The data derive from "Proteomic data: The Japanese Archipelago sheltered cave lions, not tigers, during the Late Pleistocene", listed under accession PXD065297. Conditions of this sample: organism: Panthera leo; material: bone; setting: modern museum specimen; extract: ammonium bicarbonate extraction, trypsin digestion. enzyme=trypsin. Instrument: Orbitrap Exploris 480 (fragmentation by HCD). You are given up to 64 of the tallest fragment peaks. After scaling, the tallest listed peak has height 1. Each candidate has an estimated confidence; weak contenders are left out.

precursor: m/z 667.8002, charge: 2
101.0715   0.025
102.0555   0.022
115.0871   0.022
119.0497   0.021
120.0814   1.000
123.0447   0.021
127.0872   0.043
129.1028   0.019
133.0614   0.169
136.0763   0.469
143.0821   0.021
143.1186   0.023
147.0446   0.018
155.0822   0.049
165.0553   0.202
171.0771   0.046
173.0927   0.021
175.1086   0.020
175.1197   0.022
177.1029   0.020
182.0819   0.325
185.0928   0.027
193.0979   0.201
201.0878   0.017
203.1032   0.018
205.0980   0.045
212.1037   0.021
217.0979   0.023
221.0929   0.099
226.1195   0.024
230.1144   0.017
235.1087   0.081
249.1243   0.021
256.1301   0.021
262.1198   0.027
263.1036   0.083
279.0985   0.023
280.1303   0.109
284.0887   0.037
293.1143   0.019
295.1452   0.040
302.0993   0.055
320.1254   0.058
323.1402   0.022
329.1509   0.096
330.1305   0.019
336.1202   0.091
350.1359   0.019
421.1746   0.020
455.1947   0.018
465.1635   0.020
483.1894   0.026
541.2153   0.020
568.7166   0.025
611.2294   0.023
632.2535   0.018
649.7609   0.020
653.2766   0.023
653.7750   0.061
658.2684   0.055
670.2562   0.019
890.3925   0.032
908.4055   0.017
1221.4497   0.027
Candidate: TTAEEFQTFFN, favoured
Assignments: Q immonium (101.0715); E immonium (102.0555); F immonium (120.0814); y_1 (133.0614); a_2 (175.1086); b_2-H2O (185.0928); b_2 (203.1032); b_3-H2O (256.1301); y_2-H2O (262.1198); y_2-NH3 (263.1036); y_2 (280.1303); internal AEE (330.1305); b_8-H2O (890.3925); b_8 (908.4055)